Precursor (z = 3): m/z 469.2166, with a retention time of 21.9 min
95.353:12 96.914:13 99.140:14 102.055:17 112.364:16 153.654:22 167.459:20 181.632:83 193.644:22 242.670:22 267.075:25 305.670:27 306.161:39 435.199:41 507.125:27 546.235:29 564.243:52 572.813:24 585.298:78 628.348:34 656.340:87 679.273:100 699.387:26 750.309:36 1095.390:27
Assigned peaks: imm E (102.055), y2 (306.161), y3 (435.199), y4-H2O (546.235), y4 (564.243), b5 (585.298), b6 (656.340), y5 (679.273), y6 (750.309)
Suggested sequence: LREGEAADEEMR
ID confidence: about even, 50%
Also possible: IREGEAADEEMR [about even, 50%]

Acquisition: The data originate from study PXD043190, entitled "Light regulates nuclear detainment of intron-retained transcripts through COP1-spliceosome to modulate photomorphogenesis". Source organism: Arabidopsis thaliana. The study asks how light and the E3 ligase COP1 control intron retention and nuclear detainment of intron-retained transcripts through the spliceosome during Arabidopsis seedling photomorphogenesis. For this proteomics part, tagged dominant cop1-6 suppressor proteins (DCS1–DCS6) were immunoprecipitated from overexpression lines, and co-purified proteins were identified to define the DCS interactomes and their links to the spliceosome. Sample conditions: genotype: DCS1 overexpression (YFP tag); treatment: immunoprecipitation bait DCS1 (YFP tag). Cleavage enzyme: trypsin. Mass spectrometer: Orbitrap Fusion. Fragmentation method: HCD.